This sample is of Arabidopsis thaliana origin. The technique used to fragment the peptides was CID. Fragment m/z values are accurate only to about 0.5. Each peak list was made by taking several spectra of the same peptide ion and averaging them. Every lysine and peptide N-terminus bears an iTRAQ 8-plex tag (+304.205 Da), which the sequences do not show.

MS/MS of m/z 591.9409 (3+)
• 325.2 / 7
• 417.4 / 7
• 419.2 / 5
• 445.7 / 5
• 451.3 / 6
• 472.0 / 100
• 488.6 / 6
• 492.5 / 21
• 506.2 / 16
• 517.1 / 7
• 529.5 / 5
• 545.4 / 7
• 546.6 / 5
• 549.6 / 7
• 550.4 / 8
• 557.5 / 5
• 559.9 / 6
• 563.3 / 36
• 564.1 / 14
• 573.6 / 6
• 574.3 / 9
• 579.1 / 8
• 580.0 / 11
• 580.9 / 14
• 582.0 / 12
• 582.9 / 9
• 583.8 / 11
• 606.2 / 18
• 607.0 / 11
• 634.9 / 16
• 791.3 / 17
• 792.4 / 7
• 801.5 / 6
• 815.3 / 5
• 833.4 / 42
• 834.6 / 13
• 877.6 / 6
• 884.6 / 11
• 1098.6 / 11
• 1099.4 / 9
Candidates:
1. GYDEDVDLGDDTR [0.90]
Mods: only the fixed ones; Theoretical neutral mass: 1772.8008 Da; Share of listed intensity explained: 36%; Backbone bonds with an ion: 5 of 12; Source protein: Alanine--tRNA ligase, chloroplastic/mitochondrial (EMB86, Q9FFC7)
Marked peaks: 506.2 [y4]; 563.3 [y5]; 791.3 [y7]; 445.7 [y8(2+)]; 884.6 [b5]; 492.5 [b6(2+)]; 1098.6 [b7]; 606.2 [b8(2+)]; 634.9 [b9(2+)]; 545.4 [y5-H2O]; 564.1 [y5 isotope]; 792.4 [y7 isotope]; 1099.4 [b7 isotope]